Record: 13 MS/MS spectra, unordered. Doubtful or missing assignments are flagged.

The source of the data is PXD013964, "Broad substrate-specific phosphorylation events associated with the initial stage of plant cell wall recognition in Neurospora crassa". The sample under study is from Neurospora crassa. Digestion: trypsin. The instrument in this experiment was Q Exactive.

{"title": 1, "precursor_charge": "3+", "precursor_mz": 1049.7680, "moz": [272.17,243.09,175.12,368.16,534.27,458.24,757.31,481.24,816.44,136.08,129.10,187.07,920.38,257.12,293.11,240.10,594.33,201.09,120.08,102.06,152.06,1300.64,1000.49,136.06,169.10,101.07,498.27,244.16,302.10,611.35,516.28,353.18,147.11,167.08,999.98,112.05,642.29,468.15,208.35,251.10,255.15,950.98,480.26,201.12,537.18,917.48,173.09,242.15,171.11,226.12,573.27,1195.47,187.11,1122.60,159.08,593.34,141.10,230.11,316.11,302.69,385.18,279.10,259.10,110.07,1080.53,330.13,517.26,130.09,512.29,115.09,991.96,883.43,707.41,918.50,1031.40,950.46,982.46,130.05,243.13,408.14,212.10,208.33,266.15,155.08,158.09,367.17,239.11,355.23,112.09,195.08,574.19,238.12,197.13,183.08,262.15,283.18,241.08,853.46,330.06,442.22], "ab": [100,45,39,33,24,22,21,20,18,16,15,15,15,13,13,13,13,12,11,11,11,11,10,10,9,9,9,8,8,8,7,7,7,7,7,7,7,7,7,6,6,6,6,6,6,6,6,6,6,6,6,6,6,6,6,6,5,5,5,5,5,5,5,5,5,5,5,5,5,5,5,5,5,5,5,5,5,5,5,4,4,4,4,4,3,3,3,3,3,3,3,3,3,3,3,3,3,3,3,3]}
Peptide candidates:
* QQQLLLEAAGGEDGEDAEM[+15.9949]QYDS[+79.9663]DGEPR | strong
Peak labels:
a1	101.07
imm. E	102.06
imm. R-17	112.09
imm. Y	136.08
y1-17	158.09
internal-GE-28	159.08
internal-EA-28	173.09
y1	175.12
internal-EA-18	183.08
internal-GE	187.07
internal-EA	201.09
b2-18	239.11
b2-17	240.10
internal-QL	242.15
internal-LE	243.13
internal-YD-28	251.10
y2-17	255.15
b2	257.12
y2	272.17
internal-YD	279.10
internal-GED	302.10
internal-EDA	316.11
internal-QLL	355.23
b3-18	367.17
b3-17	368.16
b3	385.18
y4	458.24
b4-18	480.26
b4-17	481.24
b4	498.27
y5	573.27
b5-17	594.33
b5	611.35
y6-98	642.29
b6-17	707.41
y7-98	757.31
y8-98	920.38
y10-98	1195.47

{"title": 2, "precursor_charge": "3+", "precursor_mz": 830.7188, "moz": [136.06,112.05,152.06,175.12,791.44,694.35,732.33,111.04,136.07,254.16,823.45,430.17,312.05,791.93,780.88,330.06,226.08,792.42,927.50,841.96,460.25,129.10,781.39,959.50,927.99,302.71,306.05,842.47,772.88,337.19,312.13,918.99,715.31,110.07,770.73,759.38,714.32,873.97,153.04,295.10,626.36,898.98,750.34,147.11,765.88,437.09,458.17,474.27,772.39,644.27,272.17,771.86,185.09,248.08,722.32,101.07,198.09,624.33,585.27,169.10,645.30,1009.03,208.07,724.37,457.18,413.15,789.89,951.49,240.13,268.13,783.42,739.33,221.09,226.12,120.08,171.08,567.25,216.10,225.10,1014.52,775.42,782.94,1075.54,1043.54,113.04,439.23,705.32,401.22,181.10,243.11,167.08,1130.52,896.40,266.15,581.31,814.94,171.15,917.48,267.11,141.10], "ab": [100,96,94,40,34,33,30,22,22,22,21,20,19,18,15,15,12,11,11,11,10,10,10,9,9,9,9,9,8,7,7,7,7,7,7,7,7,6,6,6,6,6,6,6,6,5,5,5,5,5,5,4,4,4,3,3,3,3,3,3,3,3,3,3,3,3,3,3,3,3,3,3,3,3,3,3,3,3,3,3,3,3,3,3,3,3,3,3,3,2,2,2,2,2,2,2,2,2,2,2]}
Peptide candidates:
* QNS[+79.9663]YGNTPSTISM[+15.9949]TARPTPSKR | strong
* QNSY[+79.9663]GNTPSTISM[+15.9949]TARPTPSKR | very weak
Same sequence; the site is what is uncertain.
Peak labels for the leading candidate:
a1	101.07
imm. Y	136.07
y1	175.12
b2-18	225.10
b2-17	226.08
b2	243.11
b3-98	312.13
y11^2	624.33
y19^3	694.35
y15-64^2	791.44
y15-17^2	814.94
y15^2	823.45
y16^2	873.97
y18-64^2	927.50
y18^2	959.50
y20-98^2	1075.54

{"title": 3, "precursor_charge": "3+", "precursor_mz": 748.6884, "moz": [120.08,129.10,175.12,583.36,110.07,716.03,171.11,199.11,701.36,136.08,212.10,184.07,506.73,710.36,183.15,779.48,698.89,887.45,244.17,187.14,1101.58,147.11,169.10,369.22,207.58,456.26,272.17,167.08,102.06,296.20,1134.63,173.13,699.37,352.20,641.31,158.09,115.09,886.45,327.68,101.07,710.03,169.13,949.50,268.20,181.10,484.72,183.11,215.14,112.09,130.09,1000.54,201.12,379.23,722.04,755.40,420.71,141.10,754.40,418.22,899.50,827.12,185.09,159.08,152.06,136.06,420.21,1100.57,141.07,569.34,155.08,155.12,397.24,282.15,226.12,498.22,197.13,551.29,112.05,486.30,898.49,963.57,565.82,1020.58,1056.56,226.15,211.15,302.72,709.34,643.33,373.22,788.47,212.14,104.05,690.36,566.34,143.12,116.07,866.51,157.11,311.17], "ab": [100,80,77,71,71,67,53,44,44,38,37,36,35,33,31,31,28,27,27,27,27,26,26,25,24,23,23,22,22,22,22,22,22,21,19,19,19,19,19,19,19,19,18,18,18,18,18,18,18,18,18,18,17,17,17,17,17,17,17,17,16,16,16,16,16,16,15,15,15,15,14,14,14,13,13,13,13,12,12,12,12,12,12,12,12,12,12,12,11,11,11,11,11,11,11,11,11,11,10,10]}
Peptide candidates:
* RGNRTS[+79.9663]NEDNGPSPLLSPPR | moderate
* RGNRT[+79.9663]SNEDNGPSPLLSPPR | very weak
Same sequence; the site is what is uncertain.
Peak labels for the leading candidate:
imm. E	102.06
imm. R-17	112.09
y1-18	157.11
y1-17	158.09
y1	175.12
y2	272.17
b6-98^2	327.68
y3-17	352.20
y3	369.22
y4	456.26
b9-98^2	506.73
y5	569.34
parent-98^3	716.03
y7	779.48
y8	866.51
y9	963.57
y10	1020.58
y11	1134.63

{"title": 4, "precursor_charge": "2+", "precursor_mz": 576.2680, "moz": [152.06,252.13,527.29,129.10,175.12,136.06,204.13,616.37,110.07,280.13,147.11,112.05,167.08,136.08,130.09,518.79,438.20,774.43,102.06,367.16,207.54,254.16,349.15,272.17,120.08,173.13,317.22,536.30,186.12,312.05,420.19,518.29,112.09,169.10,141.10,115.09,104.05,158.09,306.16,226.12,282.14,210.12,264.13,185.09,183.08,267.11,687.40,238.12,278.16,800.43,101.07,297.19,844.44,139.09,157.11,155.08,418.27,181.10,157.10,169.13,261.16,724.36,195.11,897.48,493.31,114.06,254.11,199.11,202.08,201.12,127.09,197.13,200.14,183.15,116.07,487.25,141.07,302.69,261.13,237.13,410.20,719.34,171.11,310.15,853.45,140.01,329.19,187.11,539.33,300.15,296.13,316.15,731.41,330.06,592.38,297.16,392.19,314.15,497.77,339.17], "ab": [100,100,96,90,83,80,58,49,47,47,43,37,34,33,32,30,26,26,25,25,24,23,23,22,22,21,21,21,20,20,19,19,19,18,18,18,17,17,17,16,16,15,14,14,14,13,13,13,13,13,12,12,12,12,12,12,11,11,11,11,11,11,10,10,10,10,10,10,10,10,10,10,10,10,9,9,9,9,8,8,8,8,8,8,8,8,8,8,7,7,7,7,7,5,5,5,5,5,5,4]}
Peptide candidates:
* [+42.0106]-AS[+79.9663]PSAPTTLGK | very strong
Peak labels:
b1	114.06
y1-18	129.10
y1-17	130.09
y1	147.11
b2-98	183.08
y2-18	186.12
y2-17	187.11
y2	204.13
b3-98	280.13
y3	317.22
b4-98	367.16
y4	418.27
b5-98	438.20
y6	616.37
y7	687.40
y8	774.43

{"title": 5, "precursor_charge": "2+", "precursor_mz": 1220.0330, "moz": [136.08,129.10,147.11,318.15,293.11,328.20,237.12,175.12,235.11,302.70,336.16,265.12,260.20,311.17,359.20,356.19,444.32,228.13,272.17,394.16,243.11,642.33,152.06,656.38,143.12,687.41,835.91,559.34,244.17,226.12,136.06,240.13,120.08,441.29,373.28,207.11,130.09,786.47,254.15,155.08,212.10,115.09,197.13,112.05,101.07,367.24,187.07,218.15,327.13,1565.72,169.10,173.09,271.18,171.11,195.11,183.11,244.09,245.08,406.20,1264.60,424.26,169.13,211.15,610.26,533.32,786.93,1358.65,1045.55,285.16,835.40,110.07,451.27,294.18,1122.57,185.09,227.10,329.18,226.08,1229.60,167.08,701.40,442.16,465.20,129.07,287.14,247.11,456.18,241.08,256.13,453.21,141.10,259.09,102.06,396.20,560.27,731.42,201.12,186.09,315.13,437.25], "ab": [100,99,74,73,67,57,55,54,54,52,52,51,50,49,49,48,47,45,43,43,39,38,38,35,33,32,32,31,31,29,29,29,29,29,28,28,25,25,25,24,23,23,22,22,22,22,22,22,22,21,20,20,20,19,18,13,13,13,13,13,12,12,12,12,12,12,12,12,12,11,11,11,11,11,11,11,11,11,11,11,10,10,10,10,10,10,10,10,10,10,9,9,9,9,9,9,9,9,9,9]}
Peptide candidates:
* YATYELNQES[+79.9663]DGSDVQDALLK | strong
* YATYELNQESDGS[+79.9663]DVQDALLK | very weak
Same sequence; the site is what is uncertain.
Peak labels for the leading candidate:
imm. Q	101.07
imm. E	102.06
y1-18	129.10
y1-17	130.09
imm. Y	136.08
y1	147.11
a2	207.11
b2	235.11
y2	260.20
internal-QDA	315.13
b3-18	318.15
b3	336.16
internal-LNQ	356.19
y3	373.28
internal-TYE	394.16
internal-YEL	406.20
y4	444.32
internal-ATYE	465.20
y5	559.34
b5-18	610.26
y6	687.41
y7	786.47
y10	1045.55
y12-98	1229.60
y13-98	1358.65

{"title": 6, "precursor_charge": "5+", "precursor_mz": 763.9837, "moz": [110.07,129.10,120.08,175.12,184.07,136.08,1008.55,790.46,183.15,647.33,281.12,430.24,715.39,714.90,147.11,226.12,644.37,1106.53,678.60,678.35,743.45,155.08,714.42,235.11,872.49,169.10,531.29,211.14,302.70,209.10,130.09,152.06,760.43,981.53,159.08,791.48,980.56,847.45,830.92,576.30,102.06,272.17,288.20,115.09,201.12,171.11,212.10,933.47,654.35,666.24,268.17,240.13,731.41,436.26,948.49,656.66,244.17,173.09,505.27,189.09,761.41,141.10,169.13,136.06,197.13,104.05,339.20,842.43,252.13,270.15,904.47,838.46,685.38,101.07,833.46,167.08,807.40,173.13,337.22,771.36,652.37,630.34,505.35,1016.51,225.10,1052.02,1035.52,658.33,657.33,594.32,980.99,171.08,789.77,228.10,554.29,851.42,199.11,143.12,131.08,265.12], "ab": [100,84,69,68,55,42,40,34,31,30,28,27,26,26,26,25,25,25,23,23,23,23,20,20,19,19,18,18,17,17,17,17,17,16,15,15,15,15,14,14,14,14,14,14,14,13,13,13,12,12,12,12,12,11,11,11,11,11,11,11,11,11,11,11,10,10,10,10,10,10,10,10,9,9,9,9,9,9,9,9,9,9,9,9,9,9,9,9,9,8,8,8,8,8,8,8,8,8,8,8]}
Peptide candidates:
* TSVSPTRS[+79.9663]PLPPGLAATAAGGSVHAGVESAHEVLTPGTR | weak
* TSVS[+79.9663]PTRSPLPPGLAATAAGGSVHAGVESAHEVLTPGTR | very weak
* TSVSPT[+79.9663]RSPLPPGLAATAAGGSVHAGVESAHEVLTPGTR | very weak
Same sequence; the site is what is uncertain.
Peak labels for the leading candidate:
imm. E	102.06
imm. H	110.07
b2-18	171.08
y1	175.12
b2	189.09
internal-PPG	252.13
internal-PGL	268.17
b3-18	270.15
internal-PGLA	339.20
y4	430.24
y9^2	505.27
y5	531.29
y16^3	554.29
b13-98^2	630.34
y6	644.37
y7	743.45
y16^2	830.92
y8	872.49
y20^2	980.99
b10-98	1008.55
y21^2	1016.51
y22^2	1052.02
b10	1106.53

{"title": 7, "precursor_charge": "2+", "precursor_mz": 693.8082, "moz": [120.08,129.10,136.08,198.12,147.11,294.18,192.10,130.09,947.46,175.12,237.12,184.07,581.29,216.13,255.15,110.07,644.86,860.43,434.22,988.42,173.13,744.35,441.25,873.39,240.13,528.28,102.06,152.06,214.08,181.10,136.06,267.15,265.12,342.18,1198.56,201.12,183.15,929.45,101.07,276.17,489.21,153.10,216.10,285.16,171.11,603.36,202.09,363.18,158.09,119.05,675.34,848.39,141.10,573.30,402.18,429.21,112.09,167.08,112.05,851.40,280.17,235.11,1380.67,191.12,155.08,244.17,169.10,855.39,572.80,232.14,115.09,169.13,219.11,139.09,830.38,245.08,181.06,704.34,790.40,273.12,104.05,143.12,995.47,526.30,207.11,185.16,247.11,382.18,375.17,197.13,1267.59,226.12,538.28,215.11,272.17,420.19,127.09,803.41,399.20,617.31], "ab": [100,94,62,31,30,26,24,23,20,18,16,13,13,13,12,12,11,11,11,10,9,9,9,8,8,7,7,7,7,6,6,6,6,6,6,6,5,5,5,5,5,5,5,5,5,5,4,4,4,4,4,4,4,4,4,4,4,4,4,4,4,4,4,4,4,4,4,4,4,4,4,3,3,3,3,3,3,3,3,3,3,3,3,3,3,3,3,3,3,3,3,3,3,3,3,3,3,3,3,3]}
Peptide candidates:
* SGS[+79.9663]KSGGAFSFFK | strong
* S[+79.9663]GSKSGGAFSFFK | very weak
Same sequence; the site is what is uncertain.
Peak labels for the leading candidate:
imm. F	120.08
y1-18	129.10
y1-17	130.09
y1	147.11
b3-98	214.08
internal-SGGA	273.12
y2-18	276.17
y2	294.18
b4-98	342.18
internal-FSF	382.18
b5-98	429.21
y3	441.25
y4	528.28
y10^2	538.28
y11-98^2	572.80
y11-98^2 M+1	573.30
y5	675.34
y7	803.41
b10-98	848.39
y8	860.43
y9-18	929.45
y9	947.46
b11-98	995.47

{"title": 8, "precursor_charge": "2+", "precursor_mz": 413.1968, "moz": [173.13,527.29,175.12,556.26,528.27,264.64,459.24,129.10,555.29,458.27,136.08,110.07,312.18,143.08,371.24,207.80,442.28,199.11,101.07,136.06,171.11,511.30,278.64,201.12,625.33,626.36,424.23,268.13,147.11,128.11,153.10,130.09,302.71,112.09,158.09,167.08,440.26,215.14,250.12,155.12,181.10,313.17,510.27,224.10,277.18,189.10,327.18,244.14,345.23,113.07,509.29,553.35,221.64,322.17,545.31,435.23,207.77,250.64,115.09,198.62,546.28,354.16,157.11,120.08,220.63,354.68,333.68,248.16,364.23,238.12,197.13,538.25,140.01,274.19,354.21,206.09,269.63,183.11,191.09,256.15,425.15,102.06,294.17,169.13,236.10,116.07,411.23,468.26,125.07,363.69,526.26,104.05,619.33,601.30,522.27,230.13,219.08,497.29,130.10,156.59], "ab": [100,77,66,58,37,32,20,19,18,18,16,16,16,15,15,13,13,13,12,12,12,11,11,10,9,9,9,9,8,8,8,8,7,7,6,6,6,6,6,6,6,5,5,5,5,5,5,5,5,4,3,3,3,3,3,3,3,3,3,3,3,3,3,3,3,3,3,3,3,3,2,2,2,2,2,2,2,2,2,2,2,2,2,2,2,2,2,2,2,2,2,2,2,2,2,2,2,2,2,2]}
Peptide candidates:
* TVSS[+79.9663]PVR | moderate
* TVS[+79.9663]SPVR | very weak
Same sequence; the site is what is uncertain.
Peak labels for the leading candidate:
imm. R-17	112.09
y1-18	157.11
y1-17	158.09
a2	173.13
y1	175.12
b2-18	183.11
b2	201.12
y4-98^2	220.63
y2	274.19
y6-17^2	354.16
y3-17	354.21
y3	371.24
y4-98	440.26
y5-98	527.29
y6-98	626.36

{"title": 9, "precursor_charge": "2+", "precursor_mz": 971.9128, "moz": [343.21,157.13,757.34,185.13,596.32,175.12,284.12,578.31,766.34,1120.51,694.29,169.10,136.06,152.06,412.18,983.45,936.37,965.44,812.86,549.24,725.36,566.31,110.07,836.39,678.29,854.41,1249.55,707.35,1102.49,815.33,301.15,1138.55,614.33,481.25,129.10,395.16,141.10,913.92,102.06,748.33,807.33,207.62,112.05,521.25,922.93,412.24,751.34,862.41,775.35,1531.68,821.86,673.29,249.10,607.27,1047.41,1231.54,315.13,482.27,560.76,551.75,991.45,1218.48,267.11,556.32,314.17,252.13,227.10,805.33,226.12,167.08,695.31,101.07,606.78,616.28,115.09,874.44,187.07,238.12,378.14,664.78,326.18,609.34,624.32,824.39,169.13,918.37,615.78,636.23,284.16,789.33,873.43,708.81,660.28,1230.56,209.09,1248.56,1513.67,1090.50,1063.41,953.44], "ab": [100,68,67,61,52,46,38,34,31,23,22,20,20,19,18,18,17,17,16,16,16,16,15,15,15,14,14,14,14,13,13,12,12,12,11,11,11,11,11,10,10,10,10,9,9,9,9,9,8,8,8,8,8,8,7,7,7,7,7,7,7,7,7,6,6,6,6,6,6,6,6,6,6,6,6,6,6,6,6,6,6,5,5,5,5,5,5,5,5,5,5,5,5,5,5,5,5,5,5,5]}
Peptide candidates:
* ALEPADQHEEEPSS[+79.9663]PAR | strong
Peak labels:
imm. Q	101.07
imm. E	102.06
imm. H	110.07
internal-PA-28	141.10
a2	157.13
internal-PA	169.10
y1	175.12
b2	185.13
internal-AD	187.07
internal-EP-18	209.09
internal-EP	227.10
internal-HE-18	249.10
internal-HE	267.11
internal-PAD	284.12
b3	314.17
internal-ADQ	315.13
y3-17	326.18
y3	343.21
b5	482.27
internal-PADQH	549.24
b10^2	560.76
y6-98	596.32
internal-PADQHE	678.29
y6	694.29
b7	725.36
y14-98^2	766.34
y7-18	805.33
y14^2	815.33
y8-98	854.41
b8	862.41
parent-98^2	922.93
y9-98	983.45
b9	991.45
y9-18	1063.41
b10-18	1102.49
b10	1120.51
y10	1218.48
b11-18	1231.54
y11-98	1248.56
b11	1249.55
y14-98	1531.68

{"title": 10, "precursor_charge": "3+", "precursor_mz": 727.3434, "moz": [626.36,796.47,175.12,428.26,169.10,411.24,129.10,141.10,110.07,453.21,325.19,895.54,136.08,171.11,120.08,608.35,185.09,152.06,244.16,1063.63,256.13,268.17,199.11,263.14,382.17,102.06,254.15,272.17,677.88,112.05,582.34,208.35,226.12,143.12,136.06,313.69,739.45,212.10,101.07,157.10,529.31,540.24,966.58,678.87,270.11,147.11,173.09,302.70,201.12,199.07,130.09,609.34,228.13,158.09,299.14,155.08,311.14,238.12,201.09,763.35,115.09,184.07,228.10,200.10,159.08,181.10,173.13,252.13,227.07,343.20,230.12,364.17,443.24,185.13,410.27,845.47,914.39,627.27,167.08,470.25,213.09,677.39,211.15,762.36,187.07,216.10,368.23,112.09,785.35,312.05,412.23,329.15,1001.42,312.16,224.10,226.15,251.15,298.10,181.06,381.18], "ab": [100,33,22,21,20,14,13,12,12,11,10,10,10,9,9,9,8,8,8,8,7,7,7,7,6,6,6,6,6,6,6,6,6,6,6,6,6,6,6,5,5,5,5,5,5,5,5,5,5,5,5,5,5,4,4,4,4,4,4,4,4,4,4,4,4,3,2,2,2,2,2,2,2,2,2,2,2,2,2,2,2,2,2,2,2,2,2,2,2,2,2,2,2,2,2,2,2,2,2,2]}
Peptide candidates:
* ATSSAASSSAES[+79.9663]PAVGIPTPGVR | weak
* ATSSAAS[+79.9663]SSAESPAVGIPTPGVR | very weak
* ATSS[+79.9663]AASSSAESPAVGIPTPGVR | very weak
* ATSSAASS[+79.9663]SAESPAVGIPTPGVR | very weak
Same sequence; the site is what is uncertain.
Peak labels for the leading candidate:
imm. E	102.06
imm. R-17	112.09
b2-18	155.08
y1-17	158.09
b2	173.09
y1	175.12
internal-SAA-18	212.10
internal-AVG	228.13
internal-SAA	230.12
internal-TPG-18	238.12
internal-PGV	254.15
internal-TPG	256.13
internal-PAV	268.17
y6^2	313.69
internal-PAVG	325.19
b4-18	329.15
y4-17	411.24
y4	428.26
y5	529.31
y6-18	608.35
y6-17	609.34
y6	626.36
y7	739.45
y8	796.47
y9	895.54
y10	966.58
y11	1063.63

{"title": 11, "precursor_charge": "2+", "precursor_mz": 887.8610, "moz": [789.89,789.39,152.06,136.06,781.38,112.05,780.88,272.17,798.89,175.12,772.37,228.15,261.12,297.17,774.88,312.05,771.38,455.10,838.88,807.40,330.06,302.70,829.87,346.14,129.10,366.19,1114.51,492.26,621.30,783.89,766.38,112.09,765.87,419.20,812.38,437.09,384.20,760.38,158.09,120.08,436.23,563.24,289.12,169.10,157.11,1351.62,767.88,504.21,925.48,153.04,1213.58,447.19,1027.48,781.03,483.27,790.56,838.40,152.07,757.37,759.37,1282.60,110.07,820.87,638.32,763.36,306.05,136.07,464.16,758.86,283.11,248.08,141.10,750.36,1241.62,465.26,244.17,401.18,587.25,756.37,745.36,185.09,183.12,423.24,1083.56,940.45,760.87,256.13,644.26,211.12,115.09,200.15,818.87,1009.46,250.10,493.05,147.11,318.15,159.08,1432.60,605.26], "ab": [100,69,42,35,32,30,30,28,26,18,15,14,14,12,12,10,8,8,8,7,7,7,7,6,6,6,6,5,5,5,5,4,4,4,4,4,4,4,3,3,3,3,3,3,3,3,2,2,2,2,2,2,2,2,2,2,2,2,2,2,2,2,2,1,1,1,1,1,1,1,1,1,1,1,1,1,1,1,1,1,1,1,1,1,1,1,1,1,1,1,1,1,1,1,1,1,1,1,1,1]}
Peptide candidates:
* RAS[+79.9663]S[+79.9663]VSSQSSTTGGFR | moderate
* RAS[+79.9663]SVS[+79.9663]SQSSTTGGFR | very weak
Same sequence; the site is what is uncertain.
Peak labels for the leading candidate:
imm. R-17	112.09
imm. F	120.08
y1-18	157.11
y1-17	158.09
y1	175.12
a2	200.15
b2-17	211.12
b2	228.15
b3-98	297.17
y4-17	419.20
y4	436.23
b4-98	464.16
b5-98	563.24
y6-17	621.30
y6	638.32
y8	812.38
parent-98^2	838.88
y9	940.45
y10-18	1009.46
y10	1027.48
y11	1114.51
y12	1213.58
y13-98	1282.60

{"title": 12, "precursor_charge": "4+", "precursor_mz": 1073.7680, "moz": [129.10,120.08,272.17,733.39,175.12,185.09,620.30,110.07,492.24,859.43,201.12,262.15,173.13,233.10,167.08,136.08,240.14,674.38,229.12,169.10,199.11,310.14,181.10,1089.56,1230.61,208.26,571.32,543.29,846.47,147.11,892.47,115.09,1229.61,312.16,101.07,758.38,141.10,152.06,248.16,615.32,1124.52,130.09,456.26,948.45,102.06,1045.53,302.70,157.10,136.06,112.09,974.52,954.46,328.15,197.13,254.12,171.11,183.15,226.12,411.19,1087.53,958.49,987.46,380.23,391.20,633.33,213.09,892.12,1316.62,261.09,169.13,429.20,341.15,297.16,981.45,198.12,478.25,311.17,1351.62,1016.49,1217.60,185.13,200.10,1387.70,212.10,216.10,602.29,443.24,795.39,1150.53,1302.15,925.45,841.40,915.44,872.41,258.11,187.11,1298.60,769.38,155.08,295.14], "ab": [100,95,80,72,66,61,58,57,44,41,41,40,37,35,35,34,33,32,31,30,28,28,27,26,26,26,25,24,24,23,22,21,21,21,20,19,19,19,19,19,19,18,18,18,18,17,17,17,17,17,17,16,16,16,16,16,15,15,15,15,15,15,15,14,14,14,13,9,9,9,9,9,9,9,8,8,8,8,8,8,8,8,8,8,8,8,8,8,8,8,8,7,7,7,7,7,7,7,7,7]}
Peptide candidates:
* KRSS[+79.9663]AAADSIANSNINTTHLDPVDAAIM[+15.9949]NQDQIIQTESR | very weak
* KRS[+79.9663]SAAADSIANSNINTTHLDPVDAAIM[+15.9949]NQDQIIQTESR | very weak
* KRSSAAADS[+79.9663]IANSNINTTHLDPVDAAIM[+15.9949]NQDQIIQTESR | very weak
* KRSSAAADSIANS[+79.9663]NINTTHLDPVDAAIM[+15.9949]NQDQIIQTESR | very weak
Same sequence; the site is what is uncertain.
Peak labels for the leading candidate:
imm. Q	101.07
imm. E	102.06
imm. H	110.07
imm. R-17	112.09
y1	175.12
internal-AAD	258.11
y2	262.15
internal-DPV	312.16
y3	391.20
y4	492.24
y5-18	602.29
y5	620.30
y6	733.39
y7	846.47
y9	1089.56
b21^2	1124.52
y10	1217.60
b26-98^2	1302.15

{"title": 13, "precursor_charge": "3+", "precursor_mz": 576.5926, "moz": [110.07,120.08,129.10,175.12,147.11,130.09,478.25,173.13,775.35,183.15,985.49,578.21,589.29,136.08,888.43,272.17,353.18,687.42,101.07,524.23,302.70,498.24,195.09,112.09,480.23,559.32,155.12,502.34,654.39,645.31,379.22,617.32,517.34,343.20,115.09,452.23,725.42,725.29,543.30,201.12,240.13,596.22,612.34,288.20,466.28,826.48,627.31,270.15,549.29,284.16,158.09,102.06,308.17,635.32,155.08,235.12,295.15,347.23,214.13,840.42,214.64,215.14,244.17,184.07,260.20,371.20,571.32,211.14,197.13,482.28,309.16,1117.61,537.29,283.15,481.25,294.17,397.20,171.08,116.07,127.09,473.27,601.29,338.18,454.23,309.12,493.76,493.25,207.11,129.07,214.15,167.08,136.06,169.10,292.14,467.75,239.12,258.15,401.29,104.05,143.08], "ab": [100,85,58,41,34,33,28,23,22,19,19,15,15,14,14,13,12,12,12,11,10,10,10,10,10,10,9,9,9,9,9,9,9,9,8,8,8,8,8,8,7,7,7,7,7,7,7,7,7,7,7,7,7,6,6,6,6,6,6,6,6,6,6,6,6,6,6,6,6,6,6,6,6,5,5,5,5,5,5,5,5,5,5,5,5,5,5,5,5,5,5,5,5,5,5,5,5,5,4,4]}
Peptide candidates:
* RGS[+79.9663]NTFPLGEHNYR | very strong
Peak labels:
imm. E	102.06
imm. H	110.07
imm. R-17	112.09
imm. F	120.08
imm. Y	136.08
y1-17	158.09
y1	175.12
b2	214.13
b3-98	283.15
y4^2	295.15
y2	338.18
b4-98	397.20
y3	452.23
y8^2	493.25
y8^2 M+1	493.76
b5-98	498.24
b5-18	578.21
y4	589.29
b5	596.22
b6-98	645.31
y6	775.35
y7	888.43
y8	985.49